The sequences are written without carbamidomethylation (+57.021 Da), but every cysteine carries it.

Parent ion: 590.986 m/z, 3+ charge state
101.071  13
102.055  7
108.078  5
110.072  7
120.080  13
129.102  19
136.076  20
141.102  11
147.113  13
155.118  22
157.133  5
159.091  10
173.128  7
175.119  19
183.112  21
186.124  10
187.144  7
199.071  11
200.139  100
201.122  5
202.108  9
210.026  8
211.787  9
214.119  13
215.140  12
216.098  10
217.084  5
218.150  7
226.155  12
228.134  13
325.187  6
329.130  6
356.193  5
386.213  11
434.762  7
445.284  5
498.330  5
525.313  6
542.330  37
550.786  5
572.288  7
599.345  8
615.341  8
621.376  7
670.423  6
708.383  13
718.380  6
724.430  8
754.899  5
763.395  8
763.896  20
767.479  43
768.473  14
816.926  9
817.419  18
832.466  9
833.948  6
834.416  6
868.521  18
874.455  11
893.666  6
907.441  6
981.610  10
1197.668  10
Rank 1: NIQSMSELTPKPLNAK [very strong]
Modifications: none; Calculated monoisotopic mass: 1769.9346 Da; Bond coverage: 10 of 15; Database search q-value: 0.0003; Stretches of unproven order: N1-I2, S4-M5, S6-E7, P12-N14
Peak labels:
101.071  imm Q
102.055  imm E
129.102  y(1)-H2O
147.113  y(1)
187.144  internal LT-CO
200.139  a(2)
201.122  y(2)-NH3
215.140  internal LT
216.098  internal QS
218.150  y(2)
226.155  internal PK
228.134  b(2)
325.187  internal PLN
356.193  b(3)
434.762  y(8) 2+
542.330  y(5)
599.345  y(11) 2+
621.376  internal PKPLNA
670.423  y(6)
708.383  y(13) 2+
763.395  y(14)-H2O 2+
763.896  y(14)-NH3 2+
767.479  y(7)
868.521  y(8)
981.610  y(9)
1197.668  y(11)

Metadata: Species listed for the study: Mus musculus and Rattus norvegicus. The digest was prepared with trypsin.